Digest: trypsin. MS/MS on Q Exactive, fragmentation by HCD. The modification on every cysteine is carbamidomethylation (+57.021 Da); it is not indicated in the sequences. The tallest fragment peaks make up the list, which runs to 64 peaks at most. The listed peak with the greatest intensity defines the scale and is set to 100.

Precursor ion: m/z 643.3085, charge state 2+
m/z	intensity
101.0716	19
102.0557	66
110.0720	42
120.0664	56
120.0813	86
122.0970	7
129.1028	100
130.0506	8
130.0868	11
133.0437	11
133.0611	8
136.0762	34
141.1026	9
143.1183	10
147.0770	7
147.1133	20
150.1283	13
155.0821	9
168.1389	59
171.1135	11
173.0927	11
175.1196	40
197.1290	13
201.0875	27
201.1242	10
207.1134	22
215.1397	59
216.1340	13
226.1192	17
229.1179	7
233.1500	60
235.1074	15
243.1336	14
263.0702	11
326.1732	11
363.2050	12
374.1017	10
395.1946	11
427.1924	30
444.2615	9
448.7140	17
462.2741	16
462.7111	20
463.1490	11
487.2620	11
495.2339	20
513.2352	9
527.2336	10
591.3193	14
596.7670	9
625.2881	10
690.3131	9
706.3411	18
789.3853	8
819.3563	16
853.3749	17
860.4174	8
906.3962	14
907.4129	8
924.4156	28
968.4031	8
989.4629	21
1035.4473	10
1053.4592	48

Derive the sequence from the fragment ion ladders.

A neutral mass of 1284.602 Da follows from the precursor at m/z 643.3085 with charge 2+.

b series read N-terminus first; origin at a proton (1.007):
b2 235.1074: +234.1001 = a gap that may be A + Y, or F + S, or H + P (this step gives no order)
b3 363.2050: +128.0976 = K
b4 462.2741: +99.0691 = V
b5 591.3193: +129.0452 = E
b6 706.3411: +115.0218 = D
b7 853.3749: +147.0338 = M(+15.99)
b8 924.4156: +71.0407 = A
b9 1053.4592: +129.0436 = E
Between the last b ion and the whole peptide (MH+ - H2O): 214.14 = a gap that may be L/I + T (this step gives no order)

Sequence with mass gaps: [234.1001 Da]KVEDM(+15.99)AE[214.14 Da].

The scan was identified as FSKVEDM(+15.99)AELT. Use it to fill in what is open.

Gap 234.1001 -> FS (234.100)
Gap 214.14 -> LT (214.132)
Total: 1284.591 Da calculated, 1284.602 Da from the precursor.

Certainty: very strong, 99%
What each peak is:
y1-H2O: 102.0557
y1: 120.0664
imm F: 120.0813
AE-CO internal: 173.0927
AE internal: 201.0875
VE-CO internal: 201.1242
a2: 207.1134
y2-H2O: 215.1397
SK internal: 216.1340
VE internal: 229.1179
y2: 233.1500
b2: 235.1074
EL internal: 243.1336
DM(+15.99) internal: 263.0702
b3: 363.2050
b7 2+: 427.1924
b4-H2O: 444.2615
b4: 462.2741
b8 2+: 462.7111
EDM(+15.99)A internal: 463.1490
b9 2+: 527.2336
b5: 591.3193
b6: 706.3411
b7-CH4SO: 789.3853
b7: 853.3749
b8-CH4SO: 860.4174
b8-H2O: 906.3962
b8: 924.4156
b9-CH4SO: 989.4629
b9-H2O: 1035.4473
b9: 1053.4592